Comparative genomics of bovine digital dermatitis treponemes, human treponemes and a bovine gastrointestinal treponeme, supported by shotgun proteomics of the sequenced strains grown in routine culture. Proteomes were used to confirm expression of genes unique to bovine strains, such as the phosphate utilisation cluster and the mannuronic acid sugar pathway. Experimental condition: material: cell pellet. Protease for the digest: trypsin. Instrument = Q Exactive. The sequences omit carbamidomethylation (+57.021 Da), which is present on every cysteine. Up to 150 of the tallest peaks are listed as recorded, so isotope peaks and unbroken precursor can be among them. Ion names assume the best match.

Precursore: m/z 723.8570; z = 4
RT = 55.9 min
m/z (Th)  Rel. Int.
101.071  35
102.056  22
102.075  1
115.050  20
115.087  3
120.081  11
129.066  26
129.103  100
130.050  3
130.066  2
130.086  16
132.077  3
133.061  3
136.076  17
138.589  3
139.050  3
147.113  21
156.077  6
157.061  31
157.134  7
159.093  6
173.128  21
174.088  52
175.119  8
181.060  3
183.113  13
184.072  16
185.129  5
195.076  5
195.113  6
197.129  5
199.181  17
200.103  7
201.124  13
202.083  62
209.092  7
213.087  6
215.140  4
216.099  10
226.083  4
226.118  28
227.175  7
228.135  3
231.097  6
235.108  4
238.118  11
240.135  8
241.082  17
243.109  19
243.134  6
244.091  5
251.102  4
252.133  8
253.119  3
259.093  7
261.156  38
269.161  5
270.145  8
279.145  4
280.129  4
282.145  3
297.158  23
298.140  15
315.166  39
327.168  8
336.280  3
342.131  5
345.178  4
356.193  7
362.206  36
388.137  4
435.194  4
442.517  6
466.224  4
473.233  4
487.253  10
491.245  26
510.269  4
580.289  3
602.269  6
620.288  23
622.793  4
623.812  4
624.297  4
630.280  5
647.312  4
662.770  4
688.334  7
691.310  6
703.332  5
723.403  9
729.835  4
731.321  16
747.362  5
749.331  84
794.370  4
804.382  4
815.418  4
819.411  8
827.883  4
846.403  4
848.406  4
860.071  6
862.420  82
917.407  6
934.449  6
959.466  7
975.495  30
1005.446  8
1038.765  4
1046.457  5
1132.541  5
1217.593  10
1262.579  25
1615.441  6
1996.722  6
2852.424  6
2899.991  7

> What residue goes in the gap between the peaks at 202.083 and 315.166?
Observed 113.083, residue mass 113.084, matched to leucine or isoleucine (L/I).

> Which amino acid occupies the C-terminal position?
Lysine [K].

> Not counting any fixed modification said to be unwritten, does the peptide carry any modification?
No, none to report.

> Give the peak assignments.
immonium Q at 101.071, immonium E at 102.056, immonium Q isotope at 102.075, y1-H2O at 129.103, y1-NH3 at 130.086, immonium Y at 136.076, y1 at 147.113, LA-CO internal at 157.134, SL-CO internal at 173.128, a2 at 174.088, SL-H2O internal at 183.113, b2-H2O at 184.072, LA internal at 185.129, LI-CO internal at 199.181, AQ internal at 200.103, SL internal at 201.124, b2 at 202.083, ET-H2O internal at 213.087, IE-CO internal at 215.140, TN internal at 216.099, LI internal at 227.175, ET internal at 231.097, EE-H2O internal at 241.082, NQ internal at 243.109, IE internal at 243.134, QD internal at 244.091, EE internal at 259.093, y2 at 261.156, b3-H2O at 297.158, b3-NH3 at 298.140, b3 at 315.166, y3-NH3 at 345.178, NQL internal at 356.193, y3 at 362.206, EEE internal at 388.137, b8-NH3++ at 466.224, y4-H2O at 473.233, y4 at 491.245, y5-H2O at 602.269, y5 at 620.288, y6-H2O at 731.321, y6 at 749.331, y21+++ at 860.071, y7 at 862.420, b16++ at 959.466, y8 at 975.495, b9-NH3 at 1046.457, y18++ at 1132.541, y10 at 1217.593

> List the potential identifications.
NSLAQDYRDQQKEVNQLIEEETNK
ID confidence: very high

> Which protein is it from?
Cytoplasmic filament protein A (HMPREF9195_01618, A0AA87TEN0, Treponema medium), residues 25 to 48; the same sequence is also encoded elsewhere (other genes: 1).

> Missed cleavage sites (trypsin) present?
The number of missed sites is 2: after R8 and K12.

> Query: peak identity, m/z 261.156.
The ion y2 gives the peak at m/z 261.156; it corresponds to the last 2 residues (NK), charge 1+.